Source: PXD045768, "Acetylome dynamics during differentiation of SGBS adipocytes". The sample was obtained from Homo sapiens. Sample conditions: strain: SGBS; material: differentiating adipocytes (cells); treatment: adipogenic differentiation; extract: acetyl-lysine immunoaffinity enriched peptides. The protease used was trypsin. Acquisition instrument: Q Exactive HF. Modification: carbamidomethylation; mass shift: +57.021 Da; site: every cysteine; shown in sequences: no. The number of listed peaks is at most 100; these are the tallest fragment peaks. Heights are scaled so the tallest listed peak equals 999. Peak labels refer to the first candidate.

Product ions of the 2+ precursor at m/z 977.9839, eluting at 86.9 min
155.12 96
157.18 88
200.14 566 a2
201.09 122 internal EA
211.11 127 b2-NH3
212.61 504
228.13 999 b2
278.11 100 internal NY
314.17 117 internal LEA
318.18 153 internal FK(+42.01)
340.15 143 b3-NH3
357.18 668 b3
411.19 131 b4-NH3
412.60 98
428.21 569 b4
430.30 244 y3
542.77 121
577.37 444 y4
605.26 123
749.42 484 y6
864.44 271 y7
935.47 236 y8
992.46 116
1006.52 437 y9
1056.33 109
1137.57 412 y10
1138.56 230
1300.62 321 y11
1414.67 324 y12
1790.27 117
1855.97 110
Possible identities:
* NLEAINYMAADGDFK(+42.01)IK | highly likely, 95%
Modifications: acetylation on K15
Molecular formula: C87H135N21O28S
Intensity explained: 80%
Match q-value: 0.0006
Protein: Galectin-1 (LGALS1, P09382)
Measured neutral mass: 1953.953 Da
Order not fixed by the main ion series: N1-L2, G12-D13, K15-K17